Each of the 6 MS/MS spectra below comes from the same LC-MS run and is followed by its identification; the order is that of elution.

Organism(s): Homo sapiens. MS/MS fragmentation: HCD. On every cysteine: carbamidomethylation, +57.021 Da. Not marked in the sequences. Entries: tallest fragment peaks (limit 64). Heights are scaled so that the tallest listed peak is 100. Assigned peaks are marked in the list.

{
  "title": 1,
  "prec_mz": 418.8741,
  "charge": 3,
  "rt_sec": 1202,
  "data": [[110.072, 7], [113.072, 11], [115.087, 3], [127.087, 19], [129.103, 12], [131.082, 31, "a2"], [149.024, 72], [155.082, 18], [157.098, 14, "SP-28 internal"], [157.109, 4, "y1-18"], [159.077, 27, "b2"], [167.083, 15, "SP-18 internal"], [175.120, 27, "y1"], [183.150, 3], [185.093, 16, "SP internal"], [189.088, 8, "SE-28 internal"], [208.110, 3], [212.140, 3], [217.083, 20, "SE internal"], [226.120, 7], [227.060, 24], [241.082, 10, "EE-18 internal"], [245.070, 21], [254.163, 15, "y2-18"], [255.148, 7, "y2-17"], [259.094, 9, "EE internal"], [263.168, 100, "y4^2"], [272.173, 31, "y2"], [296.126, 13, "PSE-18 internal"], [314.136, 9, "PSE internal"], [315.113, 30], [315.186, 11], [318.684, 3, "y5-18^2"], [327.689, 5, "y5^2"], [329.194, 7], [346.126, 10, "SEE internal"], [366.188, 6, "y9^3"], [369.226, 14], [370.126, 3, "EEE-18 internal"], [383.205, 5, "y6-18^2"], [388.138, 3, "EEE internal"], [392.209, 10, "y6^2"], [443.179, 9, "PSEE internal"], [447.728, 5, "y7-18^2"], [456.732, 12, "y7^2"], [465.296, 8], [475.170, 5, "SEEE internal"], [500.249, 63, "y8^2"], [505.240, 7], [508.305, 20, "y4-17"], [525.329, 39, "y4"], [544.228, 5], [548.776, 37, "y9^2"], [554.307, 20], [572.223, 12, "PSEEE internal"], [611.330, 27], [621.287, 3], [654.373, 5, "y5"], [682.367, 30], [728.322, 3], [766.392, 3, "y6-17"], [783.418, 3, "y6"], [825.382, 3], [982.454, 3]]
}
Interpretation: ASPSEEEPRPR, probability 99%
Calculated mass: 1253.6000 Da
Precursor mass error: +0.4 ppm
Neutral mass: 1253.600 Da

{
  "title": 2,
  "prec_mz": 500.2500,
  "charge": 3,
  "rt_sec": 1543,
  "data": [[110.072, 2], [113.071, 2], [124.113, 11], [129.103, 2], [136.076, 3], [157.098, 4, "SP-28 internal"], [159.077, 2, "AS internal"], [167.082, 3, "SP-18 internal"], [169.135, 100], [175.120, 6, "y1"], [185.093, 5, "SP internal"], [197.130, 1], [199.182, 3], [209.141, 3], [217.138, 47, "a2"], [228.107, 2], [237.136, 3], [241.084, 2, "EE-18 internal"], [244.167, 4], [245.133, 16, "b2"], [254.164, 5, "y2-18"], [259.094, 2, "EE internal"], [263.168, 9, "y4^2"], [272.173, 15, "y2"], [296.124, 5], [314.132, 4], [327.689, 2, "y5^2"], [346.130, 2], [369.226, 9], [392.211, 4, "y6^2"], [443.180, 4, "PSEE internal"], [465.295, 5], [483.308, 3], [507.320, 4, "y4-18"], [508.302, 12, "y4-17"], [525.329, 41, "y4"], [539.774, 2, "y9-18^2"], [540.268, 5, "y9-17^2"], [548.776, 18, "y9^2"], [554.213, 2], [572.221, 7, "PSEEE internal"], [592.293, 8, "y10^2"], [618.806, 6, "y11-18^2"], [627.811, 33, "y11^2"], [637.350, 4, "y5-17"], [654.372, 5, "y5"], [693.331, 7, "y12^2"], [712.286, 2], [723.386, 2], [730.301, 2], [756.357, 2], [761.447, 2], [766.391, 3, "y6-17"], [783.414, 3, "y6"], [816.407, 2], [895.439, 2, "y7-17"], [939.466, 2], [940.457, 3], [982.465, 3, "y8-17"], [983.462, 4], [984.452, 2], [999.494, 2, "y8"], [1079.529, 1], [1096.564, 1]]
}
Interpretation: LMASPSEEEPRPR, probability 99%
Calculated mass: 1497.7246 Da
Precursor mass error: +2.4 ppm
Neutral mass: 1497.728 Da

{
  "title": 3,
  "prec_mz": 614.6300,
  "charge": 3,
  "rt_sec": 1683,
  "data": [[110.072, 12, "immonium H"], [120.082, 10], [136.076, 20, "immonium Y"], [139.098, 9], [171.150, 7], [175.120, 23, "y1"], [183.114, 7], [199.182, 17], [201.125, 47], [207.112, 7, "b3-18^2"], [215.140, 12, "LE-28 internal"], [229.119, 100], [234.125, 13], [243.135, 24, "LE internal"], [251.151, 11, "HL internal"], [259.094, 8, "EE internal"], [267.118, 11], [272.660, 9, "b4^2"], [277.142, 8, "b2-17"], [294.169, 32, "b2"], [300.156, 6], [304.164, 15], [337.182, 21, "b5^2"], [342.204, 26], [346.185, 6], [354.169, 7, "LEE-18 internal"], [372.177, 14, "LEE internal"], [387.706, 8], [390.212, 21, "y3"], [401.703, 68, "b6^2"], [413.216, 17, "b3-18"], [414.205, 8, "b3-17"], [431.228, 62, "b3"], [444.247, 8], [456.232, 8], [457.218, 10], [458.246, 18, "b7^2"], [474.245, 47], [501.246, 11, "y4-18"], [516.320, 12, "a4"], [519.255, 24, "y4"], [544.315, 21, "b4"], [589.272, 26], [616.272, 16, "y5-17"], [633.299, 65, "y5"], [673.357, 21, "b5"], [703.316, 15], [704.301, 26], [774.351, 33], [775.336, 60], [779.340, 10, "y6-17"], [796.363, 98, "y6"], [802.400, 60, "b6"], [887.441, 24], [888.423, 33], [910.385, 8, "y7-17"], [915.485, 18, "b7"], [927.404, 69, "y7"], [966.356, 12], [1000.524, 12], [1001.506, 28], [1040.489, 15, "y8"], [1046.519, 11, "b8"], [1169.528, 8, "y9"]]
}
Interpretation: RHHLEEIMYNENTR, probability 99%
Calculated mass: 1840.8639 Da
Precursor mass error: +2.3 ppm
Neutral mass: 1840.868 Da

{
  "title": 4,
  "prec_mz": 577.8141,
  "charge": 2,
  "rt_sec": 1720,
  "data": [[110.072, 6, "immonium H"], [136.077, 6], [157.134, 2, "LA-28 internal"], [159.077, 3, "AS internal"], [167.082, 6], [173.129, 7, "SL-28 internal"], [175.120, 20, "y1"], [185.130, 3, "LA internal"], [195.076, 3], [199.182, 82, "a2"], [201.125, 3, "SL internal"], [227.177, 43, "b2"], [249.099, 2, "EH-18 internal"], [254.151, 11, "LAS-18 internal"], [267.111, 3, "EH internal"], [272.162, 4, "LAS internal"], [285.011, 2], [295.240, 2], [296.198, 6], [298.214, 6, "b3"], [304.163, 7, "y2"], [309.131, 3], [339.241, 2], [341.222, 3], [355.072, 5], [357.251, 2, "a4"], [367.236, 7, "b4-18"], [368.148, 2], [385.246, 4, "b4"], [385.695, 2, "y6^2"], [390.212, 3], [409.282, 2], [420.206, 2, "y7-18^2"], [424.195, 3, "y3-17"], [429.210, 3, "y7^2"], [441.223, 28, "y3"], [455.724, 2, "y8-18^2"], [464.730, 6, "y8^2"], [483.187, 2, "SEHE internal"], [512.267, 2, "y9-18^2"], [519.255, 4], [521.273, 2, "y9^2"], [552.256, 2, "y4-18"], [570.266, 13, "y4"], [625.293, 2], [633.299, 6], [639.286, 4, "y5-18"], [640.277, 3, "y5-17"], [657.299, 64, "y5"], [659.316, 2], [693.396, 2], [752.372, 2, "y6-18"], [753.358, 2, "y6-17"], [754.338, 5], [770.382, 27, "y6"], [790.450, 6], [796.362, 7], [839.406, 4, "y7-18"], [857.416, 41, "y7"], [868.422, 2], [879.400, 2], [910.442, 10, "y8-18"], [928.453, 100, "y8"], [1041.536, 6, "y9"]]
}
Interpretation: LLASLSEHER, probability 99%
Calculated mass: 1153.6091 Da
Precursor mass error: +3.9 ppm
Neutral mass: 1153.614 Da

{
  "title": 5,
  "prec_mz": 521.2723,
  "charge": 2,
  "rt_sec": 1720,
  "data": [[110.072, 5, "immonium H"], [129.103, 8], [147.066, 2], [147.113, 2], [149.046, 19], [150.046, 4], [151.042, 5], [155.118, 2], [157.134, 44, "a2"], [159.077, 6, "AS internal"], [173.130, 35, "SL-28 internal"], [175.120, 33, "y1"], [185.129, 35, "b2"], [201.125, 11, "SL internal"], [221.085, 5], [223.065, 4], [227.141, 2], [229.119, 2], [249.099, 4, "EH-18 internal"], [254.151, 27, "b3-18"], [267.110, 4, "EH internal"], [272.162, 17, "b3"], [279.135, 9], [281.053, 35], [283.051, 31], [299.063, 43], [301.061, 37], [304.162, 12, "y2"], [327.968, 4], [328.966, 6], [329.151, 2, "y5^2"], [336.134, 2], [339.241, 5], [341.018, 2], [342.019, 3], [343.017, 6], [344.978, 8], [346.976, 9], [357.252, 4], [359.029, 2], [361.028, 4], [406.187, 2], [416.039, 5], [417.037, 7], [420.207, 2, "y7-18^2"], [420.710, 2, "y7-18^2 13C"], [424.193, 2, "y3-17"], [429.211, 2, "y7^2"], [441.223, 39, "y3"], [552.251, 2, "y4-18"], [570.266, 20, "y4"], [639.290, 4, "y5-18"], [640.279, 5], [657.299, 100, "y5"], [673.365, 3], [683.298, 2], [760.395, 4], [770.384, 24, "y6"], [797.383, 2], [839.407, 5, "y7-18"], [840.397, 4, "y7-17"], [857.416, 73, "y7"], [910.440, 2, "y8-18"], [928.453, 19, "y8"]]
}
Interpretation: LASLSEHER, probability 99%
Calculated mass: 1040.5251 Da
Precursor mass error: +4.8 ppm
Neutral mass: 1040.530 Da

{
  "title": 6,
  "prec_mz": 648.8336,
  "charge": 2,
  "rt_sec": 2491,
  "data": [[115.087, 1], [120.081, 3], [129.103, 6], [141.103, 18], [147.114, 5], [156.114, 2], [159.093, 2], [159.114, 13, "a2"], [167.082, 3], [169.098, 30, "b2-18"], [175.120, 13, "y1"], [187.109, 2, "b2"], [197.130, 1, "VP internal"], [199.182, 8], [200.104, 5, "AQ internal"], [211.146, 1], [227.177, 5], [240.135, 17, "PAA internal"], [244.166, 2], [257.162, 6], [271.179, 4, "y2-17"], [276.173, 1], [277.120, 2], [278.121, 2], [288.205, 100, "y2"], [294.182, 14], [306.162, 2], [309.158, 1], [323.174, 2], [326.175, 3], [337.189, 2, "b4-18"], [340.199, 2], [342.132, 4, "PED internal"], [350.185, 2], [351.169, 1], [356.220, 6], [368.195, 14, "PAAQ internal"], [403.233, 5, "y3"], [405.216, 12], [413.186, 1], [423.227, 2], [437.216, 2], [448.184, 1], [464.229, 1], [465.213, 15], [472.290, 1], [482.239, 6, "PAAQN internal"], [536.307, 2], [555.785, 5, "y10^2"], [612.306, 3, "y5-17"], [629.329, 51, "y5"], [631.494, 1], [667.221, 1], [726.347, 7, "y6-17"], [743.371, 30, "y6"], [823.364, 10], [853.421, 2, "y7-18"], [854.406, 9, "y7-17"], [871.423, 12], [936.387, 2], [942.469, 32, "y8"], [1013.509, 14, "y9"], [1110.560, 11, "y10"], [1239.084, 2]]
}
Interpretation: SVPAAQNPEDLR, probability 99%
Calculated mass: 1295.6470 Da
Precursor mass error: +4.4 ppm
Neutral mass: 1295.653 Da